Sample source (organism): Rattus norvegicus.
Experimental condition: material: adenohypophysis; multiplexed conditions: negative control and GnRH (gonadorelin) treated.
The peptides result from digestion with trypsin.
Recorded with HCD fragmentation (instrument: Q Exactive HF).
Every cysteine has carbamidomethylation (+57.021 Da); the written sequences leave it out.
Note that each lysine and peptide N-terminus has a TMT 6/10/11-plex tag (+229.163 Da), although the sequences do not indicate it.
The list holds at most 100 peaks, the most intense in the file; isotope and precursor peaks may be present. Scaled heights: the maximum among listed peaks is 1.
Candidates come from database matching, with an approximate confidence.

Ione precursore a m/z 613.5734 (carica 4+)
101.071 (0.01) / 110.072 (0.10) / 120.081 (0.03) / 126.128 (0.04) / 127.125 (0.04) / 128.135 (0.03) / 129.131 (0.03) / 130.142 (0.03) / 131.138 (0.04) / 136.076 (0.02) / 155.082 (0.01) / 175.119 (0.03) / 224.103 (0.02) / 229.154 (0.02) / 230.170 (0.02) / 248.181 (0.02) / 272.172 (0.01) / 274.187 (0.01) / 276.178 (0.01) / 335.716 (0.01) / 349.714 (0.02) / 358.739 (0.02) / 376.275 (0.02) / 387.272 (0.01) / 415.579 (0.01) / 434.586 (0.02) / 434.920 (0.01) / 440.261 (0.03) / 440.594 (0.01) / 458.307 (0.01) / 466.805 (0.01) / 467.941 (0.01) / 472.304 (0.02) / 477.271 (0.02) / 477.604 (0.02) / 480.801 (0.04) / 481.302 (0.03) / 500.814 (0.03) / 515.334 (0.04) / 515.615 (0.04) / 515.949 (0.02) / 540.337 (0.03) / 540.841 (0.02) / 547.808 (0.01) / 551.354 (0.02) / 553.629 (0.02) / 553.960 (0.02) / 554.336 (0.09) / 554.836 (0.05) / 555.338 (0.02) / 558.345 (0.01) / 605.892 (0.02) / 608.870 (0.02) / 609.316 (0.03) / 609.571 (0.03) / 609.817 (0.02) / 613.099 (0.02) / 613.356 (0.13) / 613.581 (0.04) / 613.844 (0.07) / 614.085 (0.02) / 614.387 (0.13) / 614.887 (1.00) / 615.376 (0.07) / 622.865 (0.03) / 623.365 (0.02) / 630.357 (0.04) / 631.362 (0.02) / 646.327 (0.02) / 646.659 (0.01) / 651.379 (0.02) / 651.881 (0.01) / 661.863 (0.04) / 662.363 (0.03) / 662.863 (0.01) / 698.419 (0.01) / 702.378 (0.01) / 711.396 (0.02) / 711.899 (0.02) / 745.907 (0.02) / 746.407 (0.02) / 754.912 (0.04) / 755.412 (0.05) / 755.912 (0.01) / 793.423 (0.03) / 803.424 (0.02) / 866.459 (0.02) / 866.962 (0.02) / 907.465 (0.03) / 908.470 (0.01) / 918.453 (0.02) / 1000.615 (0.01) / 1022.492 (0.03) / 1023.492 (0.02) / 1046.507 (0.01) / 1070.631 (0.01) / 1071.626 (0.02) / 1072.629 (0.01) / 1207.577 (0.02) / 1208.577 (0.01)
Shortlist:
* KEPFFHGQDNYDQLVR (90%)
Molecular formula: C106[13C]8H169N27[15N]2O31 | Calculated mass: 2450.2748 Da | Precursor error: -4.2 ppm | Matched intensity: 37% | Bonds covered: 13 of 15 | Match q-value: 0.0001 | Protein's organism: Rattus norvegicus | Neutral mass: 2450.264 Da | Residues whose order the peaks leave open: K1-E2, P3-F4
Ion assignments:
101.071  immonium Q
110.072  immonium H
120.081  immonium F
126.128  reporter ion
127.125  reporter ion
128.135  reporter ion
129.131  reporter ion
130.142  reporter ion
131.138  reporter ion
136.076  immonium Y
175.119  y1
230.170  cleaved tag
274.187  y2
358.739  b2^2
387.272  y3
415.579  b6^3
434.586  b7^3
434.920  b7^3+i
477.271  b8^3
477.604  b8^3+i
480.801  b4^2
481.302  b4^2+i
515.334  y4
515.615  b9^3
515.949  b9^3+i
553.629  b10^3
553.960  b10^3+i
554.336  b5^2
554.836  b5^2+i
555.338  b5^2+2i
609.316  p-NH3^4
609.571  p-NH3^4+i
609.817  p-NH3^4+2i
613.581  p^4
622.865  b6^2
623.365  b6^2+i
630.357  y5
631.362  y5+i
646.327  b12^3
646.659  b12^3+i
651.379  b7^2
651.881  b7^2+i
793.423  y6
907.465  y7
908.470  y7+i
1022.492  y8
1023.492  y8+i
1207.577  y10
1208.577  y10+i